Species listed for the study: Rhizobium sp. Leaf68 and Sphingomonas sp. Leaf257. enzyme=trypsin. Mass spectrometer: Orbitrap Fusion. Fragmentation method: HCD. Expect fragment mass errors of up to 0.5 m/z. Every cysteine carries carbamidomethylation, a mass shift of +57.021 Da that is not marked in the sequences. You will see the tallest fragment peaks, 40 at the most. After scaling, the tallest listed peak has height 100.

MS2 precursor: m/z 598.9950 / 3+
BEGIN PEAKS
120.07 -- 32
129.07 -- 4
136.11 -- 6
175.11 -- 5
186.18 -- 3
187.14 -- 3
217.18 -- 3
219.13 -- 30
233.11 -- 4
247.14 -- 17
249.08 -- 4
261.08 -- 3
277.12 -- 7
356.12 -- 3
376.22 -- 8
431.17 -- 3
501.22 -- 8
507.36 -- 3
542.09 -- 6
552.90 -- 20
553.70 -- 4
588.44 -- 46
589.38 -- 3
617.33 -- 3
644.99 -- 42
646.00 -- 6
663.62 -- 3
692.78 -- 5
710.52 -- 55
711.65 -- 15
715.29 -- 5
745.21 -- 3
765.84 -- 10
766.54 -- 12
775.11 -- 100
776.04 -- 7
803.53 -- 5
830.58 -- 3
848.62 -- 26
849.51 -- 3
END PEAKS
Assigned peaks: 175.11 = y1 | 588.44 = y11²⁺ | 644.99 = y12²⁺ | 710.52 = y13²⁺ | 775.11 = y14²⁺ | 848.62 = y15²⁺ | 247.14 = b2 | 376.22 = b3 | 507.36 = b4 | 803.53 = y7-NH3 | 765.84 = y14-H2O²⁺ | 219.13 = a2 | 552.90 = y10²⁺ or b10-H2O²⁺ | 120.07 = imm. F
Top candidate: VFEMLAGQVFGTALRR - good, 90%
PTMs: none
Molecular formula: C81H131N23O21S
Theoretical neutral mass: 1793.9611 Da
Mass error: +1.2 ppm
Share of listed intensity explained: 76%
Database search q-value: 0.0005
Observed mass: 1793.963 Da
Residues the ladder does not order: A6-R15